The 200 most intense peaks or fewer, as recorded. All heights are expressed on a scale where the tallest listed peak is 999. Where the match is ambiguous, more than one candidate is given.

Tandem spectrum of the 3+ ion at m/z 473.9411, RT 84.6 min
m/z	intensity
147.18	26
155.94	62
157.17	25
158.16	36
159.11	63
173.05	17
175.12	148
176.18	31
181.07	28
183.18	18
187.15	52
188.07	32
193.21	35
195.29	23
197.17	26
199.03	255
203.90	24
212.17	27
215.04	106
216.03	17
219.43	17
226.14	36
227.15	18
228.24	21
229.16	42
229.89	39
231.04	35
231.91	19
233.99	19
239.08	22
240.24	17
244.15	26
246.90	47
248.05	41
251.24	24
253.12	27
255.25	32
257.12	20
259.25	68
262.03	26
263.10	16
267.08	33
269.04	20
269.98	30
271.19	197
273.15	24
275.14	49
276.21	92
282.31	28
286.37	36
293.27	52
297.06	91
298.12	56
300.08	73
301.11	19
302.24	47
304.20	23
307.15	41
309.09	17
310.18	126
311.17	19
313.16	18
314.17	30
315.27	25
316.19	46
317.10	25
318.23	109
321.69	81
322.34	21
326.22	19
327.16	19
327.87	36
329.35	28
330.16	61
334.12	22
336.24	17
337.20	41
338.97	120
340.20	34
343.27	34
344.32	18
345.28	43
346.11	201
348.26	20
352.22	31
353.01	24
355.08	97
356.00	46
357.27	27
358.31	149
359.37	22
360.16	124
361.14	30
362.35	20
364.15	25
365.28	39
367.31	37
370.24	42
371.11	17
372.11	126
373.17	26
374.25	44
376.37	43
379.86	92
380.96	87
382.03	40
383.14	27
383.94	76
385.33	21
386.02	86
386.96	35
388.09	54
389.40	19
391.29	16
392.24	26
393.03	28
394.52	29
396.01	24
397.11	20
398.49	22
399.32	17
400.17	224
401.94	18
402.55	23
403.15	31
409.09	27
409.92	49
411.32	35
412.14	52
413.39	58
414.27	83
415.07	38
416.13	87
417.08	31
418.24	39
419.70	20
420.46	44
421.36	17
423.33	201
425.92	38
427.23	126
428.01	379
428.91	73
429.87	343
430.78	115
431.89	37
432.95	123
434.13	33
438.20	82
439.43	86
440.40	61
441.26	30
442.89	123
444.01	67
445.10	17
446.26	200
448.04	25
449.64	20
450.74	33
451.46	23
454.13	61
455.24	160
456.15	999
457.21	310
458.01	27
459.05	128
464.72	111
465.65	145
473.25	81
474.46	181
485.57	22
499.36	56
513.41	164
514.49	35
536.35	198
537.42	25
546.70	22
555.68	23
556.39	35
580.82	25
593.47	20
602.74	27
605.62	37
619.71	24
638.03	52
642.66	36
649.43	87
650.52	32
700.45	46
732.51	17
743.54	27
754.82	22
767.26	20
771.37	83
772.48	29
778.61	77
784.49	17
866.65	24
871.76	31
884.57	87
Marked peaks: 310.18 -> y2, 423.33 -> y3, 536.35 -> y4, 649.43 -> y5, 400.17 -> b4, 513.41 -> b5, 321.69 -> b6++, 771.37 -> b7, 884.57 -> b8, 442.89 -> b8++, 199.03 -> b2-NH3, 514.49 -> b5 M+1, 537.42 -> y4 M+1, 650.52 -> y5 M+1, 772.48 -> b7 M+1
Likeliest peptide: SQALIEELLLYK
Probability: 90%
PTMs: none
Elemental formula: C66H110N14O20
Theoretical neutral mass: 1418.8021 Da
Precursor mass error: -0.4 ppm
Cleavages seen: 7 of 11
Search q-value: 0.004
Neutral mass: 1418.801 Da
Stretches of unproven order: S1-L4, Y11-K12

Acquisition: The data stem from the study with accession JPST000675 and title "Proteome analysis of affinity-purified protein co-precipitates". Organism of origin: Homo sapiens. Sample conditions: strain: HEK293T; material: nucleosome/chromatin fraction; extract: affinity purification. Digestion enzyme: trypsin. MS2 resolution: low (0.5 m/z tolerance).